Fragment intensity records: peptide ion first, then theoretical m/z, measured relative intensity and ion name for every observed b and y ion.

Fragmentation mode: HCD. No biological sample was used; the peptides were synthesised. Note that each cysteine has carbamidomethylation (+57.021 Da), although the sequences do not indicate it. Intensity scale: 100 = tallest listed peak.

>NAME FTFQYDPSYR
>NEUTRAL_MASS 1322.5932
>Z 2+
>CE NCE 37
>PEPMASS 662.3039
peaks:
522.267 ... 100 y4
800.357 ... 10 y6
249.123 ... 8 b2
928.416 ... 7 y7
175.119 ... 7 y1
1075.484 ... 6 y8
637.294 ... 5 y5
338.182 ... 2 y2
425.214 ... 2 y3
1176.532 ... 1 y9
319.151 ... 1 y5++
524.250 ... 1 b4
396.192 ... 1 b3

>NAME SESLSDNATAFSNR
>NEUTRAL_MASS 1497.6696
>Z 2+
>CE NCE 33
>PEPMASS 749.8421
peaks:
1082.486 ... 100 y10
217.082 ... 71 b2
695.347 ... 63 y6
304.114 ... 55 b3
880.427 ... 48 y8
594.299 ... 47 y5
766.384 ... 42 y7
995.454 ... 39 y9
523.262 ... 29 y4
175.119 ... 29 y1
376.194 ... 28 y3
1195.570 ... 17 y11
1282.602 ... 14 y12
289.162 ... 5 y2
804.337 ... 5 b8
1123.490 ... 4 b11
504.230 ... 4 b5

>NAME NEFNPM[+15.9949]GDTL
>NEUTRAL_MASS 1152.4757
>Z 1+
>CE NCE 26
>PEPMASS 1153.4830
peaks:
649.286 ... 100 y6
763.329 ... 15 y7
1022.388 ... 7 b9
505.204 ... 5 b4
921.341 ... 5 b8
910.398 ... 4 y8
749.292 ... 3 b6
391.161 ... 3 b3
806.314 ... 2 b7
244.093 ... 2 b2
602.257 ... 2 b5
552.233 ... 1 y5

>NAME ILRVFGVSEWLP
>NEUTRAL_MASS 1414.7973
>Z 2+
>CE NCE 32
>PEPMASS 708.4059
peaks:
1001.578 ... 100 b9
1187.657 ... 57 b10
116.071 ... 54 y1
1300.741 ... 33 b11
229.155 ... 25 y2
785.503 ... 18 b7
594.332 ... 10 b10++
872.535 ... 8 b8
650.874 ... 6 b11++
686.435 ... 4 b6
629.413 ... 3 b5
383.277 ... 3 b3
501.293 ... 2 b9++
227.175 ... 2 b2
482.345 ... 1 b4

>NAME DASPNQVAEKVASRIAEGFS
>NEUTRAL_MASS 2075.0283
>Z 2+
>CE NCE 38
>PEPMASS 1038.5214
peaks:
1364.717 ... 100 y13
937.474 ... 89 y9
1164.637 ... 71 y11
1036.542 ... 65 y10
1293.680 ... 46 y12
866.437 ... 45 y8
187.071 ... 40 b2
901.973 ... 37 y17++
613.258 ... 23 b6
1463.785 ... 22 y14
274.103 ... 21 b3
712.326 ... 16 b7
779.405 ... 14 y7
796.426 ... 14 y15++
945.489 ... 9 y18++
253.118 ... 8 y2
853.447 ... 8 y16++
485.199 ... 8 b5

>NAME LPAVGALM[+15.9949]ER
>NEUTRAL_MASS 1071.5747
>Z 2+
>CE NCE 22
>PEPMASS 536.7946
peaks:
480.253 ... 100 y9++
692.340 ... 42 y6
862.445 ... 19 y8
381.250 ... 19 b4
282.181 ... 14 b3
211.144 ... 13 b2
791.408 ... 13 y7
635.318 ... 6 y5
564.281 ... 6 y4
431.726 ... 4 y8++
959.498 ... 3 y9
509.308 ... 3 b6
451.197 ... 3 y3
438.271 ... 3 b5
175.119 ... 2 y1
396.208 ... 1 y7++
622.392 ... 1 b7
898.470 ... 1 b9
304.162 ... 1 y2
769.428 ... 1 b8
346.673 ... 1 y6++

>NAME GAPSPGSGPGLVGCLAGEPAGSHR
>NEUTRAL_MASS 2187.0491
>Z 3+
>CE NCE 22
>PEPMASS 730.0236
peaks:
938.460 ... 100 y20++
624.321 ... 46 y6
313.151 ... 43 b4
312.664 ... 29 y6++
810.385 ... 21 y8
981.976 ... 17 y21++
881.422 ... 12 y9
226.119 ... 10 b3
1030.503 ... 10 y22++
817.907 ... 9 y17++
889.934 ... 8 y19++
606.283 ... 8 y12++
789.396 ... 7 y16++
441.215 ... 6 y9++
655.817 ... 6 y13++
405.696 ... 6 y8++
554.257 ... 5 b7
861.423 ... 4 y18++
129.066 ... 4 b2
753.364 ... 4 y7
497.757 ... 3 y10++
611.278 ... 3 b8
994.506 ... 3 y10
410.203 ... 3 b5
977.505 ... 3 b12
456.231 ... 3 y4
467.225 ... 3 b6
175.119 ... 2 y1
1194.557 ... 2 b14
878.437 ... 2 b11
577.772 ... 2 y11++
527.268 ... 2 y5
1211.559 ... 2 y12
312.178 ... 2 y2
1307.641 ... 1 b15
377.186 ... 1 y7++
712.359 ... 1 y14++
1564.742 ... 1 b18
399.210 ... 1 y3
1034.526 ... 1 b13
1154.537 ... 1 y11
740.870 ... 1 y15++
765.353 ... 1 b10
264.138 ... 1 y5++
1310.627 ... 1 y13
1378.678 ... 1 b16

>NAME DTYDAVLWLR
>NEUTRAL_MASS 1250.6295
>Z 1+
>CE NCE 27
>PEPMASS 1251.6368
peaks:
757.472 ... 100 y6
1136.610 ... 72 y9
175.119 ... 16 y1
665.278 ... 15 b6
778.362 ... 12 b7
566.209 ... 11 b5
964.441 ... 9 b8
474.282 ... 6 y3
1077.525 ... 4 b9
587.366 ... 4 y4
872.499 ... 3 y7
686.435 ... 3 y5
495.172 ... 3 b4
1035.562 ... 2 y8

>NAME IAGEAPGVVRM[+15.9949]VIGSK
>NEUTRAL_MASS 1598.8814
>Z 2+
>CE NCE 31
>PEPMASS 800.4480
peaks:
1158.666 ... 100 y11
579.837 ... 74 y11++
147.113 ... 61 y1
291.166 ... 60 y3
615.355 ... 42 y12++
371.193 ... 36 b4
743.906 ... 35 y15++
185.128 ... 30 b2
242.150 ... 30 b3
708.387 ... 29 y14++
1229.703 ... 22 y12
404.250 ... 20 y4
234.145 ... 20 y2
442.230 ... 16 b5
806.455 ... 15 y7
1415.767 ... 15 y14
1309.730 ... 14 b13
1196.646 ... 12 b12
1061.614 ... 11 y10
905.524 ... 9 y8
727.395 ... 8 b15++
1097.577 ... 7 b11
1366.751 ... 6 b14
598.826 ... 4 b12++

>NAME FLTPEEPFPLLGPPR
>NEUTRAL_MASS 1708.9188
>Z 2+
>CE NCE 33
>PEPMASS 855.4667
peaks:
993.588 ... 100 y9
1348.726 ... 41 y12
261.160 ... 36 b2
749.467 ... 34 y7
426.246 ... 26 y4
674.867 ... 21 y12++
1122.631 ... 19 y10
362.207 ... 12 b3
1251.673 ... 9 y11
539.330 ... 9 y5
369.224 ... 9 y3
725.390 ... 8 y13++
375.237 ... 7 y7++
896.535 ... 6 y8
1449.774 ... 5 y13
497.298 ... 3 y9++
652.414 ... 2 y6
175.119 ... 2 y1
561.819 ... 2 y10++
588.303 ... 1 b5
448.771 ... 1 y8++
272.172 ... 1 y2

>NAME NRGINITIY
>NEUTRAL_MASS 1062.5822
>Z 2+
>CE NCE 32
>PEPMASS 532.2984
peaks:
769.432 ... 100 b7
555.300 ... 84 b5
182.081 ... 53 y1
668.384 ... 48 b6
882.516 ... 33 b8
295.165 ... 28 y2
385.219 ... 23 b7++
441.257 ... 20 b4
278.154 ... 12 b5++
334.696 ... 6 b6++
271.151 ... 4 b2
441.761 ... 2 b8++
328.173 ... 2 b3
221.132 ... 1 b4++
396.213 ... 1 y3